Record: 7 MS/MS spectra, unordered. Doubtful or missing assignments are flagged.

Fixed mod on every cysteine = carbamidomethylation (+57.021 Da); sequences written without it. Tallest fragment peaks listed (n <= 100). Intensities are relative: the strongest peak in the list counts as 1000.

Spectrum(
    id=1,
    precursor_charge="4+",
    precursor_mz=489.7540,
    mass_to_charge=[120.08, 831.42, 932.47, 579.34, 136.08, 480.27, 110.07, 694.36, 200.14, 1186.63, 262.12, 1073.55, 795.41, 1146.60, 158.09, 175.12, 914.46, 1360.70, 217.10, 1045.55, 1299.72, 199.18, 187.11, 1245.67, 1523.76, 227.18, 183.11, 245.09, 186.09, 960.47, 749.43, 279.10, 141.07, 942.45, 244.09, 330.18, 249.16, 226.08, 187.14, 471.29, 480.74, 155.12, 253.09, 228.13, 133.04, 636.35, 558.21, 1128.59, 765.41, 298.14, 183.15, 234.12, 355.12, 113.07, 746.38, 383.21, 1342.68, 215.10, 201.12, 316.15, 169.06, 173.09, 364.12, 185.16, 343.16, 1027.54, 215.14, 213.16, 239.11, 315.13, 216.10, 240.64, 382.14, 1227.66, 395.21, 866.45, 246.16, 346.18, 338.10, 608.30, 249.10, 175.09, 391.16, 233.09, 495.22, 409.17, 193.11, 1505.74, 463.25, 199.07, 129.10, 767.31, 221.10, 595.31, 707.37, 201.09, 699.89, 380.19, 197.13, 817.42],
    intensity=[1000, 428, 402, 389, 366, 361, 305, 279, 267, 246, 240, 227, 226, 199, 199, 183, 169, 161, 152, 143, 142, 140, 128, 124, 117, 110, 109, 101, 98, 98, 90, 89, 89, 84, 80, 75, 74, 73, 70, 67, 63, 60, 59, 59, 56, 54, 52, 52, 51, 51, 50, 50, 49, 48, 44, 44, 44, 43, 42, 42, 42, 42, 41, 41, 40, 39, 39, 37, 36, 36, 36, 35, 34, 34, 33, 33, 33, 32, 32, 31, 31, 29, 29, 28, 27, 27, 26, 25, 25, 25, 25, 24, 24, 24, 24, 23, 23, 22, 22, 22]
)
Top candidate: NAENEVILLEHDVPHAR (99%)
Modified residues: none; Calculated mass: 1954.9861 Da; Backbone bonds with an ion: 14 of 16
Peak identities:
* 175.12 = y1
* 246.16 = y2
* 383.21 = y3
* 480.27 = y4
* 240.64 = y4²⁺
* 579.34 = y5
* 694.36 = y6
* 831.42 = y7
* 960.47 = y8
* 480.74 = y8²⁺
* 1073.55 = y9
* 1186.63 = y10
* 1299.72 = y11
* 699.89 = y12²⁺
* 186.09 = b2
* 315.13 = b3
* 558.21 = b5
* 942.45 = y8-H2O
* 169.06 = b2-NH3
* 158.09 = a2
* 343.16 = int. NEV
* 364.12 = int. EHD-H2O
* 380.19 = int. LEH
* 382.14 = int. EHD
* 495.22 = int. LEHD
* 110.07 = imm H

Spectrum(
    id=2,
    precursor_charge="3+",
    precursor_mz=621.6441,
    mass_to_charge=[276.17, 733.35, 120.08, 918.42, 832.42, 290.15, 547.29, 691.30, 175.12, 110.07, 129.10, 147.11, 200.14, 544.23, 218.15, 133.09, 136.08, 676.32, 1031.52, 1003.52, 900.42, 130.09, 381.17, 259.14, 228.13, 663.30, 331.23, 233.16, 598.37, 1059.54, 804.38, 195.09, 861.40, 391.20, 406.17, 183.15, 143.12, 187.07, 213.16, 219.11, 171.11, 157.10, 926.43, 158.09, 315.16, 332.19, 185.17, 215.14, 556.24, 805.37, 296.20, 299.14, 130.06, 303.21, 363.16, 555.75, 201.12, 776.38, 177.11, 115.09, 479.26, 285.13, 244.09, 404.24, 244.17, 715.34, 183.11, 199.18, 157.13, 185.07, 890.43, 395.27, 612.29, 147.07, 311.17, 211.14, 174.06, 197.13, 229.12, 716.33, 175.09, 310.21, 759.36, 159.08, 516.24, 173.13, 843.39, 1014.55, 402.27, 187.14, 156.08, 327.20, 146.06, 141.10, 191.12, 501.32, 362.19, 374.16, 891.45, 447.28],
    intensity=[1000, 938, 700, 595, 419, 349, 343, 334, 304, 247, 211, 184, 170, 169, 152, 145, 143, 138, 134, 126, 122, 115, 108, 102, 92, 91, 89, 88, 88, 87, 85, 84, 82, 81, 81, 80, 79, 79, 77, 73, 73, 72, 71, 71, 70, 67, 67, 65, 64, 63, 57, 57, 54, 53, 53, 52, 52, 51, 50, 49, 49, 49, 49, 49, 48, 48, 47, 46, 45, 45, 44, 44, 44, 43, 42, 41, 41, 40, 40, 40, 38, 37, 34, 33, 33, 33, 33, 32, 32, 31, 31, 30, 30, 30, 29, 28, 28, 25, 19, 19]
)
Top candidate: HGWYFIGGIVGEGVDTR (99%)
Modified residues: none; Calculated mass: 1861.9111 Da; Backbone bonds with an ion: 14 of 16
Peak identities:
* 175.12 = y1
* 276.17 = y2
* 391.20 = y3
* 547.29 = y5
* 676.32 = y6
* 733.35 = y7
* 832.42 = y8
* 1059.54 = y11
* 195.09 = b2
* 381.17 = b3
* 544.23 = b4
* 691.30 = b5
* 804.38 = b6
* 861.40 = b7
* 918.42 = b8
* 1031.52 = b9
* 158.09 = y1-NH3
* 259.14 = y2-NH3
* 374.16 = y3-NH3
* 715.34 = y7-H2O
* 716.33 = y7-NH3
* 363.16 = b3-H2O
* 843.39 = b7-H2O
* 900.42 = b8-H2O
* 516.24 = a4
* 663.30 = a5
* 890.43 = a8
* 1003.52 = a9
* 129.10 = int. VG-CO
* 143.12 = int. IG-CO
* 157.10 = int. VG
* 159.08 = int. GE-CO
* 171.11 = int. IG
* 185.17 = int. IV-CO
* 187.07 = int. GE
* 213.16 = int. IV
* 228.13 = int. IGG
* 244.09 = int. GEG
* 327.20 = int. GGIV
* 110.07 = imm H
* 120.08 = imm F
* 136.08 = imm Y

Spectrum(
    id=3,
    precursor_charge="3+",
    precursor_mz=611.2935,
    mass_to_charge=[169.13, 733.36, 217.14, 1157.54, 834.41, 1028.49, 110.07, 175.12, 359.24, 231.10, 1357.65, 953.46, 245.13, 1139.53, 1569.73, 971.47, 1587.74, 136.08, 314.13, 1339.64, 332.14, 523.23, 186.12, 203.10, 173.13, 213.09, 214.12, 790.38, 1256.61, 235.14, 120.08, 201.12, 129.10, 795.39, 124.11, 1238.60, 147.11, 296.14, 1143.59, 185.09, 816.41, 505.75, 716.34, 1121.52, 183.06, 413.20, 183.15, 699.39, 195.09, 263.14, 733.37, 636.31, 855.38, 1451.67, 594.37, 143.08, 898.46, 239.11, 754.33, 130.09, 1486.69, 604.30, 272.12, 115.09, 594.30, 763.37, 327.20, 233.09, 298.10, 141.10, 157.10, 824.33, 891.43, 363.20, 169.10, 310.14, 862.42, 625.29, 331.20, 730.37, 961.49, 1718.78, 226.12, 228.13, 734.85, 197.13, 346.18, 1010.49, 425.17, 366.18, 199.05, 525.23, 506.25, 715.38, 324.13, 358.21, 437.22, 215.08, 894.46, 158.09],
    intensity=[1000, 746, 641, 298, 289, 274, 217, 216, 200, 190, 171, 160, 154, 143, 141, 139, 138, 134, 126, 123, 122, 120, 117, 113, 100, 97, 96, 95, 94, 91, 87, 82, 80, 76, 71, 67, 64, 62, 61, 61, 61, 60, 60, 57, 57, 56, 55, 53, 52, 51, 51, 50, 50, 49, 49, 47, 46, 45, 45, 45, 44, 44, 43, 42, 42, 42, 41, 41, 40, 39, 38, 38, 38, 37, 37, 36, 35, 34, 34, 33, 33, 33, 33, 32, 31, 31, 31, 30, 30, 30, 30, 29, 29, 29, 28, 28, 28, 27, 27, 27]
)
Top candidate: LMTETVEGHTPICTSR (50%) or LMTETVEGHTPLCTSR (50%)
Leucine and isoleucine cannot be told apart here.
Peak identities (top candidate):
* 175.12 = y1
* 363.20 = y3
* 523.23 = y4
* 636.31 = y5
* 733.36 = y6
* 834.41 = y7
* 971.47 = y8
* 1028.49 = y9
* 1157.54 = y10
* 1256.61 = y11
* 1357.65 = y12
* 1486.69 = y13
* 1587.74 = y14
* 1718.78 = y15
* 245.13 = b2
* 346.18 = b3
* 158.09 = y1-NH3
* 716.34 = y6-NH3
* 953.46 = y8-H2O
* 1010.49 = y9-H2O
* 505.75 = y9-H2O²⁺
* 1139.53 = y10-H2O
* 1238.60 = y11-H2O
* 1339.64 = y12-H2O
* 734.85 = y13-H2O²⁺
* 1569.73 = y14-H2O
* 1451.67 = b13-H2O
* 217.14 = a2
* 173.13 = int. TV-CO
* 195.09 = int. GH
* 201.12 = int. TV
* 203.10 = int. TE-CO
* 213.09 = int. TE-H2O
* 215.08 = int. MT-H2O
* 231.10 = int. TE
* 233.09 = int. MT
* 239.11 = int. HT
* 296.14 = int. GHT
* 314.13 = int. TET-H2O
* 324.13 = int. EGH
* 332.14 = int. TET
* 425.17 = int. EGHT
* 110.07 = imm H

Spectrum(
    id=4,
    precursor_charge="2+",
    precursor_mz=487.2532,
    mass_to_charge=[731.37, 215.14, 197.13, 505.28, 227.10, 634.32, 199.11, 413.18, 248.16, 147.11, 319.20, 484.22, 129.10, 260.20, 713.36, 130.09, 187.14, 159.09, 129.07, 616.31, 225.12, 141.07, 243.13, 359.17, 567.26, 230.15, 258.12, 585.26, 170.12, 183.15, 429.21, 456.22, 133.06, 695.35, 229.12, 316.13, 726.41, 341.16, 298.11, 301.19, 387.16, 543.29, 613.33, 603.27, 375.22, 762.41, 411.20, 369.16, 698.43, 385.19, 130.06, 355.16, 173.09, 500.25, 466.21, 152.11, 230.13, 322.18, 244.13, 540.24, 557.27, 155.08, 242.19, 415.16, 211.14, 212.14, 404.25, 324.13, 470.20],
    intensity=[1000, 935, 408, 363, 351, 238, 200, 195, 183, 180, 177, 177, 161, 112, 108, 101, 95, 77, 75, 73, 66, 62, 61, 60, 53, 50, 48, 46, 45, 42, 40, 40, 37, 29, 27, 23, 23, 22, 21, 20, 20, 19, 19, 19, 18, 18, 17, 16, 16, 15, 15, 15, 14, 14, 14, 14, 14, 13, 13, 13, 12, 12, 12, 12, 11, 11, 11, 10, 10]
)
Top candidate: ELPEWATK (99%)
Modified residues: none; Calculated mass: 972.4916 Da; Backbone bonds with an ion: 6 of 7
Peak identities:
* 147.11 = y1
* 248.16 = y2
* 319.20 = y3
* 505.28 = y4
* 634.32 = y5
* 731.37 = y6
* 243.13 = b2
* 129.10 = y1-H2O
* 130.09 = y1-NH3
* 230.15 = y2-H2O
* 301.19 = y3-H2O
* 616.31 = y5-H2O
* 713.36 = y6-H2O
* 225.12 = b2-H2O
* 322.18 = b3-H2O
* 215.14 = a2
* 155.08 = int. AT-H2O
* 173.09 = int. AT
* 183.15 = int. LP-CO
* 199.11 = int. PE-CO
* 211.14 = int. LP
* 227.10 = int. PE
* 230.13 = int. WA-CO
* 258.12 = int. WA
* 316.13 = int. EW
* 341.16 = int. WAT-H2O
* 359.17 = int. WAT
* 369.16 = int. EWA-H2O
* 387.16 = int. EWA
* 413.18 = int. PEW
* 484.22 = int. PEWA
* 585.26 = int. PEWAT
* 159.09 = imm W

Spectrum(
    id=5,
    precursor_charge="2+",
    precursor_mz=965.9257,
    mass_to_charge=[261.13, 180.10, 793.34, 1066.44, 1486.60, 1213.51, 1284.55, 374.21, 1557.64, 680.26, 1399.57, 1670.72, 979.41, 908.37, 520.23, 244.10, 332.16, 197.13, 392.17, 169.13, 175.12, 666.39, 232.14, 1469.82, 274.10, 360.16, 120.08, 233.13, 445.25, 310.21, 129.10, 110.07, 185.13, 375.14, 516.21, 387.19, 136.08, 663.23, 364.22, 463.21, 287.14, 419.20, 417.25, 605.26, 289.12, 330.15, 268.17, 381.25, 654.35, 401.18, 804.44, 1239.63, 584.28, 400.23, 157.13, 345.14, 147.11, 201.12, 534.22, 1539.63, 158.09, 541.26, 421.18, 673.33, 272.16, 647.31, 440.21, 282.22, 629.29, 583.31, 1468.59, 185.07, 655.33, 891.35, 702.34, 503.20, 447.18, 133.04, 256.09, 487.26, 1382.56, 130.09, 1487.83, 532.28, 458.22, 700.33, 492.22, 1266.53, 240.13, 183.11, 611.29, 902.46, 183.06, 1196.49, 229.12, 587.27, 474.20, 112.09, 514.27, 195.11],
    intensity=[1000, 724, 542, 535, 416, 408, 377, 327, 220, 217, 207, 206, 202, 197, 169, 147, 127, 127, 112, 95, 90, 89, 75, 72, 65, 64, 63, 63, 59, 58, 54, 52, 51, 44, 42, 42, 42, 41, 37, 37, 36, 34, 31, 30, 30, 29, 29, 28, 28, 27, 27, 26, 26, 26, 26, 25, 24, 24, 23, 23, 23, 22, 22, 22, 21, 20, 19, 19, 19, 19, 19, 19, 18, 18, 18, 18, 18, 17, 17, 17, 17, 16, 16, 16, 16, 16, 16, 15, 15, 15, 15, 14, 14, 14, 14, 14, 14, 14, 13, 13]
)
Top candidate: LM[Oxidation]LASDAFSADICGACGR (99%)
Modified residues: oxidation on M2; Calculated mass: 1929.8383 Da; Backbone bonds with an ion: 16 of 17
Peak identities:
* 175.12 = y1
* 232.14 = y2
* 392.17 = y3
* 463.21 = y4
* 520.23 = y5
* 680.26 = y6
* 793.34 = y7
* 908.37 = y8
* 979.41 = y9
* 1066.44 = y10
* 1213.51 = y11
* 1284.55 = y12
* 1399.57 = y13
* 1486.60 = y14
* 1557.64 = y15
* 1670.72 = y16
* 261.13 = b2
* 374.21 = b3
* 445.25 = b4
* 532.28 = b5
* 647.31 = b6
* 158.09 = y1-NH3
* 375.14 = y3-NH3
* 503.20 = y5-NH3
* 663.23 = y6-NH3
* 891.35 = y8-NH3
* 1196.49 = y11-NH3
* 1266.53 = y12-H2O
* 1468.59 = y14-H2O
* 1539.63 = y15-H2O
* 197.13 = b2-CH4SO
* 310.21 = b3-CH4SO
* 381.25 = b4-CH4SO
* 514.27 = b5-H2O
* 583.31 = b6-CH4SO
* 629.29 = b6-H2O
* 654.35 = b7-CH4SO
* 700.33 = b7-H2O
* 233.13 = a2
* 417.25 = a4
* 157.13 = int. LA-CO
* 185.13 = int. LA
* 201.12 = int. DI-CO
* 229.12 = int. DI
* 256.09 = int. ASD-H2O
* 272.16 = int. LAS
* 274.10 = int. ASD
* 332.16 = int. M[Oxidation]LA
* 345.14 = int. ASDA
* 387.19 = int. LASD
* 419.20 = int. M[Oxidation]LAS
* 112.09 = imm R-NH3
* 120.08 = imm F
* 133.04 = imm C(cam)

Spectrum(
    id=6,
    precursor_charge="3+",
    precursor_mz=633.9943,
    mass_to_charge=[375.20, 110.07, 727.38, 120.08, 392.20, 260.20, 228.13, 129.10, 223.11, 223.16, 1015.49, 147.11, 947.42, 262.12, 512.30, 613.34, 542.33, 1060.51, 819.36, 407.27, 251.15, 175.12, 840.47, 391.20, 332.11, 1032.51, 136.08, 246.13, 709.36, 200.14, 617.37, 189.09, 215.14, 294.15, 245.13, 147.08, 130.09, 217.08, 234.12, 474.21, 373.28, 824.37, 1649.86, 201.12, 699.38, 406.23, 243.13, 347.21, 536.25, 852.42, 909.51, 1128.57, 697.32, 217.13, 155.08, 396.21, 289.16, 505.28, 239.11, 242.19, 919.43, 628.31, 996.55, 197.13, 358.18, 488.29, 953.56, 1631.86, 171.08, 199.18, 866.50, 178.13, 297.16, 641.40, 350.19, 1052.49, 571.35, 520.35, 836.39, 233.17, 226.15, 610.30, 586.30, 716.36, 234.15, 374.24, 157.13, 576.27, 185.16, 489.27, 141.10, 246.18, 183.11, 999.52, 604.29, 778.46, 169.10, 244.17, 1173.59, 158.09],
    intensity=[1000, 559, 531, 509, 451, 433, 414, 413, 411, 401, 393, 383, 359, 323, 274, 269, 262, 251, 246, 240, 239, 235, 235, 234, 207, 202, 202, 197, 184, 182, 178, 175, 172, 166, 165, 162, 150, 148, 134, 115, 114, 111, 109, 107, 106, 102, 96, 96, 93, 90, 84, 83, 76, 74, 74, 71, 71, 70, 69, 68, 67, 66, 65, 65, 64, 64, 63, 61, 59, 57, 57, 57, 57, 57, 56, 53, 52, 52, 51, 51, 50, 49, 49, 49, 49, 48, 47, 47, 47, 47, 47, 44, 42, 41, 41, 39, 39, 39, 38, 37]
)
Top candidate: SYERPGEQLLNTHISR (99%)
Modified residues: none; Calculated mass: 1898.9599 Da; Backbone bonds with an ion: 9 of 15
Peak identities:
* 175.12 = y1
* 512.30 = y4
* 613.34 = y5
* 727.38 = y6
* 840.47 = y7
* 953.56 = y8
* 1649.86 = y14
* 536.25 = b4
* 819.36 = b7
* 947.42 = b8
* 474.21 = b8²⁺
* 1060.51 = b9
* 1173.59 = b10
* 158.09 = y1-NH3
* 1631.86 = y14-H2O
* 223.11 = a2
* 919.43 = a8
* 1032.51 = a9
* 110.07 = imm H
* 136.08 = imm Y

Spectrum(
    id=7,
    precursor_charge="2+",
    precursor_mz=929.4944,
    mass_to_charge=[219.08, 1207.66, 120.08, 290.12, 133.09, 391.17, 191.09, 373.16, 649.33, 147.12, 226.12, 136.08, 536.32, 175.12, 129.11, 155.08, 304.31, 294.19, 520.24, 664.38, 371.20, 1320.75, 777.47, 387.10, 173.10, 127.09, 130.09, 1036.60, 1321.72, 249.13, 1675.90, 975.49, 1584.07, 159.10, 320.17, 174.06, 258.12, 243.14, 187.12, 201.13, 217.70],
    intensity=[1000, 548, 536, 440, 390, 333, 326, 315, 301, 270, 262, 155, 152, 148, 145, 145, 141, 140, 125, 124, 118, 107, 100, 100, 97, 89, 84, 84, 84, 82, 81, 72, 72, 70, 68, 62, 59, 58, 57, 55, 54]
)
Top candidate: EIPDVPTNRFLMRGGR (60%) or something unlisted (40%)
Peak identities:
* 1207.66 = y10
* 243.14 = b2

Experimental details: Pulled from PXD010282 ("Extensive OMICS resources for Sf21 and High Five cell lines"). Organisms in this study: Spodoptera frugiperda and Trichoplusia ni. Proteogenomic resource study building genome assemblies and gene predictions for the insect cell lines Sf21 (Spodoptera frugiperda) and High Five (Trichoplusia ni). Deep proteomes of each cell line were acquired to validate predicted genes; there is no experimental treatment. The protease used was trypsin. Where isotope peaks gave a fragment's charge, it was converted to its singly charged m/z.